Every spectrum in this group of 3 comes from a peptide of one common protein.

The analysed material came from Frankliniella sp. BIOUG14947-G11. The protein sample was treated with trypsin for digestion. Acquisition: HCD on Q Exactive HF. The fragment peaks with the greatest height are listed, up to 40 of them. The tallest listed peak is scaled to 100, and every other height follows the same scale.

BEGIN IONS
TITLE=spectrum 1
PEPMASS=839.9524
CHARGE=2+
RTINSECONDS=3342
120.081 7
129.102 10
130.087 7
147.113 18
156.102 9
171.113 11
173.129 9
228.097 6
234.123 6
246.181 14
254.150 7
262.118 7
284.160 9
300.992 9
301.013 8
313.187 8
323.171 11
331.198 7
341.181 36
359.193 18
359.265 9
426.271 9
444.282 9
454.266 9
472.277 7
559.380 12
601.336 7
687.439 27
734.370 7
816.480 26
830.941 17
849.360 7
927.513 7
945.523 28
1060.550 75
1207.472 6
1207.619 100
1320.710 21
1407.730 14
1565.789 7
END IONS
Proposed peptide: IGTSLFDEEGAK(+72.02)IVK
How sure: probable, 90%
Marked peaks:
imm F 120.081
y1-H2O 129.102
y1-NH3 130.087
y1 147.113
b2 171.113
y2 246.181
b3-H2O 254.150
a4 331.198
b4-H2O 341.181
b4 359.193
y3 359.265
a5 444.282
b5-H2O 454.266
b5 472.277
y4 559.380
b6-H2O 601.336
y6 687.439
b7 734.370
y7 816.480
prec-H2O++ 830.941
y8-H2O 927.513
y8 945.523
y9 1060.550
y10 1207.619
y11 1320.710
y12 1407.730

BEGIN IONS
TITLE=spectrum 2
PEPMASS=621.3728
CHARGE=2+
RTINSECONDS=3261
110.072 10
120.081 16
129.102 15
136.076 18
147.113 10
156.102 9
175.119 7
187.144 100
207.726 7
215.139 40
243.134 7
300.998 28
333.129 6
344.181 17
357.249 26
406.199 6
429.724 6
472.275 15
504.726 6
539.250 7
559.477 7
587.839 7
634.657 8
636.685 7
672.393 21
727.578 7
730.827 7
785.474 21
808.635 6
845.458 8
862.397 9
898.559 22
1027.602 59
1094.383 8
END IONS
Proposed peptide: TIELLK(+72.02)DPIK
How sure: probable, 90%
Marked peaks:
y1-H2O 129.102
y1 147.113
a2 187.144
b2 215.139
internal IE 243.134
b3 344.181
y3 357.249
y4 472.275
y5 672.393
y6 785.474
y7 898.559
y8 1027.602

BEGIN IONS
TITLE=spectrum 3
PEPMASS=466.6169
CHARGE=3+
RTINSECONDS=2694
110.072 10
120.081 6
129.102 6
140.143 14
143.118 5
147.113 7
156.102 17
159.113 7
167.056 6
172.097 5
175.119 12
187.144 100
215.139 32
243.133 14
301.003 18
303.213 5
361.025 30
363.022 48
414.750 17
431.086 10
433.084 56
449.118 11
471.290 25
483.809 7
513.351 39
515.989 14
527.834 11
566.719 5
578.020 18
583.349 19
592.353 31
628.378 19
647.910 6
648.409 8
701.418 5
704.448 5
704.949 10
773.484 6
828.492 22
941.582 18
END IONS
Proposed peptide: TIELLK(+72.02)DPIKR
How sure: probable, 90%
Marked peaks:
y1 175.119
a2 187.144
b2 215.139
internal IE 243.133
y2 303.213
y6++ 414.750
y7++ 471.290
y4 513.351
y8++ 527.834
y9-H2O++ 583.349
y9++ 592.353
y5 628.378
y6 828.492
y7 941.582

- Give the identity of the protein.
  Phosphoglycerate kinase (LOC113211422, A0A6J1T4L8, Frankliniella occidentalis).

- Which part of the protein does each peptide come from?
  IGTSLFDEEGAKIVK (251-265), TIELLKDPIK (318-327), TIELLKDPIKR (318-328).

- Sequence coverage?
  26 of its 415 residues (6%).